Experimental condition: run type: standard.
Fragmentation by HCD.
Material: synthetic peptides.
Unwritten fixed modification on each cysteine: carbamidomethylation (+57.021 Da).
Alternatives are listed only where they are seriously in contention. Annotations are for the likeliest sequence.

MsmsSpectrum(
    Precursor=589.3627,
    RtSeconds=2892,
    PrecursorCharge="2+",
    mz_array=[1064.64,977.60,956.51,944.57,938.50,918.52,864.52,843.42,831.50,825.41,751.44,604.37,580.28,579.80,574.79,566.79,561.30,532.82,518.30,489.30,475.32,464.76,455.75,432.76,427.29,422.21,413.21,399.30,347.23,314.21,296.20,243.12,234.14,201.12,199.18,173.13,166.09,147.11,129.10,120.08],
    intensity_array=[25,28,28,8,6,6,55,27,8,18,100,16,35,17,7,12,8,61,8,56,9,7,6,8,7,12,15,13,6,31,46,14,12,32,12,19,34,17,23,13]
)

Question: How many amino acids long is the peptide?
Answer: Length: 10 residues.

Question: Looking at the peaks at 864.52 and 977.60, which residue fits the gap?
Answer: Peak-to-peak difference 113.08; matches leucine or isoleucine (L/I), residue mass 113.08.

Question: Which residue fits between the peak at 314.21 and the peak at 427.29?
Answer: A residue mass of 113.08, that of leucine or isoleucine (L/I), matches the observed gap of 113.08.

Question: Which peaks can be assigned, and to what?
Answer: y1 = 147.11 | y2 = 234.14 | y3 = 347.23 | y4 = 475.32 | y5 = 604.37 | y6 = 751.44 | y7 = 864.52 | y7²⁺ = 432.76 | y8 = 977.60 | y8²⁺ = 489.30 | y9 = 1064.64 | y9²⁺ = 532.82 | b2 = 201.12 | b3 = 314.21 | b4 = 427.29 | b7 = 831.50 | b8 = 944.57 | y1-H2O = 129.10 | b3-H2O = 296.20 | a2 = 173.13 | a4 = 399.30 | internal IFEK = 518.30 | Imm-F = 120.08

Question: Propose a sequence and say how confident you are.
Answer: ISLIFEKISK (prob. 99%)